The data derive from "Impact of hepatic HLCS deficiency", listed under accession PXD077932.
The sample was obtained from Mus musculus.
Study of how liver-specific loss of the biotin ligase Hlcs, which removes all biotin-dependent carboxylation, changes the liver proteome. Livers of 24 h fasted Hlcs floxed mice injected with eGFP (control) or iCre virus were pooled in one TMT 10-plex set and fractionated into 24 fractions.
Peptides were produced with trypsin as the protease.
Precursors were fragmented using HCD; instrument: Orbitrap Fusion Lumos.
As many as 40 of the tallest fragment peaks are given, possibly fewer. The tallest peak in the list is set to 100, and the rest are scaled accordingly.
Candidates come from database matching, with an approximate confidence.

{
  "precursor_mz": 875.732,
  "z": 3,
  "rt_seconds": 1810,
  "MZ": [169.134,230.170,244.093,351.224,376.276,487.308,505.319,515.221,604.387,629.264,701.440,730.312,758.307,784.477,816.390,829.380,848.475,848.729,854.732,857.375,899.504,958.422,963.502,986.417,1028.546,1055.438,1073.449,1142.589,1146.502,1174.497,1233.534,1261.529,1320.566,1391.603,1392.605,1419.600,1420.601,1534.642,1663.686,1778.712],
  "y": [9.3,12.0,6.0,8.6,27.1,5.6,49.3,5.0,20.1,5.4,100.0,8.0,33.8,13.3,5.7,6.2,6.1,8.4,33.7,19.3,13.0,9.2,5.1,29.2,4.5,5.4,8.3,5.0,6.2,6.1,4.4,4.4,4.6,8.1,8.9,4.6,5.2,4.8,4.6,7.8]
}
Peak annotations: y1 +K[TMT6plex] 376.276; y2 +E 505.319; y3 +V 604.387; y4 +P 701.440; y4++ 351.224; y5 +M[Oxidation] 848.475; y6 +D 963.502; b4 515.221; b5 +N 629.264; b6 +E 758.307; b7 +V 857.375; b8 +E 986.417; b9 +S 1073.449; b10 +T 1174.497; b11 +S 1261.529; b13 +SA 1419.600; y2-H2O 487.308; y5-CH4SO 784.477; y6-CH4SO 899.504; y7-CH4SO 1028.546; y8-CH4SO 1142.589; b9-H2O 1055.438; a6 730.312; a7 829.380; a8 958.422; a10 1146.502; a11 1233.534; a13 1391.603; NE internal 244.093; whole tag 230.170; a13 iso1 1392.605; b13 iso1 1420.601
Call: DRNENEVESTSSANEDM[Oxidation]PVEK[TMT6plex] (confident)
PTMs: oxidation on M17 and a TMT 6/10/11-plex tag on K21
Molecular formula: C101[13C]4H170N29[15N]O46S
Theoretical neutral mass: 2624.1711 Da
Share of listed intensity explained: 85%
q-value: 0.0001
Protein's organism: Mus musculus
Observed mass: 2624.174 Da
Residues whose order the peaks leave open: D1-E4, S12-A13, N14-E15